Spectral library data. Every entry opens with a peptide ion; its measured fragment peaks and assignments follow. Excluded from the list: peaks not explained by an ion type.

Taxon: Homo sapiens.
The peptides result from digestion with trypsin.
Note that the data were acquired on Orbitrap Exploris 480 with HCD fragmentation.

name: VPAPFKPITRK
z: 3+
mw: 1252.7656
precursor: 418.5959
#Product m/z,I [%],assignment
120.081,12,imm F
129.102,85,y1-H2O
147.113,10,y1
169.134,7,a2
197.128,11,b2
268.166,6,b3
307.704,22,y5²⁺
329.543,14,y8³⁺
371.750,6,y6²⁺
373.224,15,internal-PFK
385.573,17,y10³⁺
493.808,64,y8²⁺
517.344,8,y4
529.327,41,y9²⁺
577.856,12,y10²⁺
614.395,100,y5
742.492,21,y6
889.570,6,y7
986.615,15,y8
Chance of being right: 0.99